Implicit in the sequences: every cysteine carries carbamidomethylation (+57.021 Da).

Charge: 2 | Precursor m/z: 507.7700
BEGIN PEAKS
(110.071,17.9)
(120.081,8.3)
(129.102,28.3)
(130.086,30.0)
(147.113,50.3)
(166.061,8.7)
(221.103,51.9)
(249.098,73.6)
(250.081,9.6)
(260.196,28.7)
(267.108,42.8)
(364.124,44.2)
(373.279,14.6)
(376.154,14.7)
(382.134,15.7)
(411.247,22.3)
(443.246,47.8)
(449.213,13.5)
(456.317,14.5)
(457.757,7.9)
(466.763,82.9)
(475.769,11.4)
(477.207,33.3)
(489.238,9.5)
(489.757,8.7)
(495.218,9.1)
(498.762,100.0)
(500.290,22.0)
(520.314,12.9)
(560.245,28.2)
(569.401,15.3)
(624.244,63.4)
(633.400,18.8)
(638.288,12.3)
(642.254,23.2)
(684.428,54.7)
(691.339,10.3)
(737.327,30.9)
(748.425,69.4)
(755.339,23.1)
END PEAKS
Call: EHDLM[+15.9949]LLK
Estimated confidence: confident
Monoisotopic mass: 1013.5216 Da
Mass error: +3.8 ppm
Share of listed intensity explained: 79%
Bonds covered: 7 of 7
Order not shown by the fragments: none
Interpreted peaks: 147.113 y1, 260.196 y2, 373.279 y3, 520.314 y4, 633.400 y5, 748.425 y6, 443.246 y7++, 267.108 b2, 382.134 b3, 495.218 b4, 642.254 b5, 755.339 b6, 129.102 y1-H2O, 130.086 y1-NH3, 456.317 y4-CH4SO, 569.401 y5-CH4SO, 684.428 y6-CH4SO, 411.247 y7-CH4SO++, 249.098 b2-H2O, 364.124 b3-H2O, 477.207 b4-H2O, 624.244 b5-H2O, 691.339 b6-CH4SO, 737.327 b6-H2O, 475.769 precursor-CH4SO++, 498.762 precursor-H2O++, 376.154 internal DLM[+15.9949], 489.238 internal DLM[+15.9949]L, 110.071 Imm-H

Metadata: The sample under study is from Homo sapiens. Precursors were fragmented using HCD.